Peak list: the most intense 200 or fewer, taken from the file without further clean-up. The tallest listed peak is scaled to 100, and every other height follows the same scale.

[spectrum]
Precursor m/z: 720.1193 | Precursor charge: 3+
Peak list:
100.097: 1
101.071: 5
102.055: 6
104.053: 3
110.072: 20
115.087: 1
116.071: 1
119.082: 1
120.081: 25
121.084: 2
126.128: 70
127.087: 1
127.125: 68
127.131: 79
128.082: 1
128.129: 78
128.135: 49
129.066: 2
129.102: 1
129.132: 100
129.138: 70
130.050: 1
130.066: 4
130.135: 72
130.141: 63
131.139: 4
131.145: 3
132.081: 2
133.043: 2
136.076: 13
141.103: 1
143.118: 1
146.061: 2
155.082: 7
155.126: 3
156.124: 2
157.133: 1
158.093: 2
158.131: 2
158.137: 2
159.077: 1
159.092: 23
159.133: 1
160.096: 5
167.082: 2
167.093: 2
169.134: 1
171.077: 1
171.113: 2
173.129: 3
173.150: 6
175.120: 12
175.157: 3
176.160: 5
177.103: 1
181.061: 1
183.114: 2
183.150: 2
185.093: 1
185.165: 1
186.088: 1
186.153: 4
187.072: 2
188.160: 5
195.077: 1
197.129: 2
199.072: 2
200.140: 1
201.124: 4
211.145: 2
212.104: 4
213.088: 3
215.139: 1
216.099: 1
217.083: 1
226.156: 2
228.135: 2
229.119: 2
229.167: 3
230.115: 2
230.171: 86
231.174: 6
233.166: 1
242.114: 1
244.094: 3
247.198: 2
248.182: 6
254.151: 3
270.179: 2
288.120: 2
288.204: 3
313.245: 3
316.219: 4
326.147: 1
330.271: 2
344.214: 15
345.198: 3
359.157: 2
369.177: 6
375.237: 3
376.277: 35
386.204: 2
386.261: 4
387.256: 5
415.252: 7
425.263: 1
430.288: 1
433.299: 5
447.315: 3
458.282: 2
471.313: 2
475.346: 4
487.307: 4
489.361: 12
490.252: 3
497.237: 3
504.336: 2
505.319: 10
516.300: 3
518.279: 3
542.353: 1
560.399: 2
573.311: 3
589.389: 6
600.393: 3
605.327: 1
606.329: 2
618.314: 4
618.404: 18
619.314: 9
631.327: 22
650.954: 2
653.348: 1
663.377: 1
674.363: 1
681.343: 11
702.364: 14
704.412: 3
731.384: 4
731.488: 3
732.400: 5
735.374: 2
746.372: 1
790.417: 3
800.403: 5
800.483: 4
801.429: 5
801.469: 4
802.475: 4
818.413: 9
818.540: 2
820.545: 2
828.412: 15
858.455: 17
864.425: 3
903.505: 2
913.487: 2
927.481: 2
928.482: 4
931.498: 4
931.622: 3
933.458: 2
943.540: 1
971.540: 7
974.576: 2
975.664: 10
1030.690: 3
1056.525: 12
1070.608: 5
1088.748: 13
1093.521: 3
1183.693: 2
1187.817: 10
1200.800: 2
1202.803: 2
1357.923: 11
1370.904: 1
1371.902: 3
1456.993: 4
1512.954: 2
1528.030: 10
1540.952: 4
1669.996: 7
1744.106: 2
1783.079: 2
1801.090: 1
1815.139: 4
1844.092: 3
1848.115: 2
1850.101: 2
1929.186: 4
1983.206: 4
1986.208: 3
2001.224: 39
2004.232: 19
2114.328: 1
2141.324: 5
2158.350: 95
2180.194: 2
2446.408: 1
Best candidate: [+229.1629]-NATDAVGIVLK[+229.1629]ELK[+229.1629]
ID confidence: near certain, 99%
Competing matches: none
PTMs: a TMT 6/10/11-plex tag on the N-terminus, a TMT 6/10/11-plex tag on K11 and a TMT 6/10/11-plex tag on K14; Precursor mass error: +0.9 ppm; Bonds covered: 13 of 13; Species: Homo sapiens; Order not fixed by the main ion series: none
Assignments: y1 = 376.28 | y2 = 489.36 | y3 = 618.40 | y4 = 975.66 | y5 = 1088.75 | y6 = 1187.82 | y7++ = 650.95 | y8 = 1357.92 | y9 = 1456.99 | y10 = 1528.03 | y12 = 1744.11 | y13 = 1815.14 | b1 = 344.21 | b2 = 415.25 | b3 = 516.30 | b4 = 631.33 | b5 = 702.36 | b6 = 801.43 | b7 = 858.46 | b8 = 971.54 | b9 = 1070.61 | b10 = 1183.69 | b11 = 1540.95 | b12 = 1670.00 | b13 = 1783.08 | y3-H2O = 600.39 | a1 = 316.22 | a2 = 387.26 | a8 = 943.54 | a11 = 1512.95 | precursor = 2158.35 | int. AVG = 228.14 | int. ATD = 288.12 | int. ATDA = 359.16 | imm E = 102.06 | intact tag = 230.17 | reporter ion = 126.13 | reporter ion = 127.13 | reporter ion = 127.13 | reporter ion = 128.13 | reporter ion = 128.14 | reporter ion = 129.13 | reporter ion = 129.14 | reporter ion = 130.14 | reporter ion = 130.14 | reporter ion = 131.14 | reporter ion = 131.15 | intact tag isotope = 231.17

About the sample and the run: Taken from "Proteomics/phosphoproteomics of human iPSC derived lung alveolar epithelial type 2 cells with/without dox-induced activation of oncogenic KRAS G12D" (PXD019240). The origin of the sample is Homo sapiens. Sample details: strain: iPSC line with NKX2-1 GFP and SFTPC tdTomato reporters; material: iPSC-derived alveolar epithelial type 2 cells; genotype: doxycycline-inducible KRAS G12D in AAVS1; extract: whole proteome; tmt mix: doxycycline vs vehicle. Proteins were cut into peptides with trypsin. Measured on Q Exactive HF-X. Fragment peaks have been charge-reduced to 1+ wherever their charge could be determined.